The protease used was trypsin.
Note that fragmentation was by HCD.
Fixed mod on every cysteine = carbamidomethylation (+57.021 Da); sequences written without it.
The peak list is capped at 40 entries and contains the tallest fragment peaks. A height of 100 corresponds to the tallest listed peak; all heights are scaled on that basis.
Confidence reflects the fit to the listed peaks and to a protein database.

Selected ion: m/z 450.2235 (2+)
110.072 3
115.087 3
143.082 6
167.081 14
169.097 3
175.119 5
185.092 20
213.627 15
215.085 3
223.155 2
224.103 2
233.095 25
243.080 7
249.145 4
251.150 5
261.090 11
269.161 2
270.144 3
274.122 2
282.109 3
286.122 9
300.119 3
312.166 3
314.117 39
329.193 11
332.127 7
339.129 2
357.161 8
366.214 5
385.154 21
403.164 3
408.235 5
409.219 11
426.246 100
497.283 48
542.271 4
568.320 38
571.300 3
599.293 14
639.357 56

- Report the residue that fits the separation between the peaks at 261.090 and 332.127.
  The two peaks differ by 71.037; this matches alanine (A), residue mass 71.037.

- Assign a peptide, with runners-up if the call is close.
  * EMAAAPPGR (prob. 0.99)

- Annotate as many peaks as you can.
  175.119	y1
329.193	y3
426.246	y4
213.627	y4++
497.283	y5
249.145	y5++
568.320	y6
639.357	y7
261.090	b2
332.127	b3
403.164	b4
312.166	y3-NH3
408.235	y4-H2O
409.219	y4-NH3
243.080	b2-H2O
314.117	b3-H2O
385.154	b4-H2O
233.095	a2
115.087	int(AA-CO)
143.082	int(AA)
169.097	int(AP)
274.122	int(MAA)

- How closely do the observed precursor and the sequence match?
  Error -0.7 ppm vs. calculated m/z 450.2238.

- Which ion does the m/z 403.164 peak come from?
  m/z 403.164 is b4: the first 4 residues (EMAA), charge 1+.

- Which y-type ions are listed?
  y1, y3, y4, y5, y6 and y7.